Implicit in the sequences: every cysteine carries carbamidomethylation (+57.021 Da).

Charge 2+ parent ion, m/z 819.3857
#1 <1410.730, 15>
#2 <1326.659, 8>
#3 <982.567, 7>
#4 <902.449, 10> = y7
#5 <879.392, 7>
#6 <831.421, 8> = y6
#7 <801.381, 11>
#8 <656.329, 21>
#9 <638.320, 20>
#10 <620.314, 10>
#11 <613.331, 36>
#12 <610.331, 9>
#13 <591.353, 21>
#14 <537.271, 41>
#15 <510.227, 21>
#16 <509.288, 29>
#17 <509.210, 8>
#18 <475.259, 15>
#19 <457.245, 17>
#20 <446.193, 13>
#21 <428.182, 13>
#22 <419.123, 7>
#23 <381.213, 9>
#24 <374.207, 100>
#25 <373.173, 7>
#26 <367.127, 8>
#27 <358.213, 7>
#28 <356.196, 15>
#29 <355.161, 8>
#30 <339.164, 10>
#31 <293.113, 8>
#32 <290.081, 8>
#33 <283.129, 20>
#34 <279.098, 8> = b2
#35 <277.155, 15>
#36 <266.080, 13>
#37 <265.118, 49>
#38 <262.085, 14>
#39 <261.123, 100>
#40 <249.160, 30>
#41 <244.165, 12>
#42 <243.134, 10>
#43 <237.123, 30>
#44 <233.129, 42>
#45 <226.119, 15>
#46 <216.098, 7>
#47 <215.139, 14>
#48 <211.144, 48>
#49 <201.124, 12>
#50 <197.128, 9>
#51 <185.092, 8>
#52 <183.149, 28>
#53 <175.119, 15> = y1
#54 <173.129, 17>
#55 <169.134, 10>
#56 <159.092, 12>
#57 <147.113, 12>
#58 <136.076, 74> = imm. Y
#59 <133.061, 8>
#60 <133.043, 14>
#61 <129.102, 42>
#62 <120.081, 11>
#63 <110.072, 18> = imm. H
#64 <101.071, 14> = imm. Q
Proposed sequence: YDLTNEADQYLHR
Certainty: outside chance

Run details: Source organism: Saccharomyces cerevisiae. Sample details: material: affinity-purified protein complexes from cell lysate; medium: YPD rich medium; time: grown to OD600 1.0; extract: anti-FLAG or IgG bead affinity purification, on-bead trypsin digest. Proteins were proteolysed with trypsin. The measurements used Q Exactive HF as the mass spectrometer and HCD for fragmentation.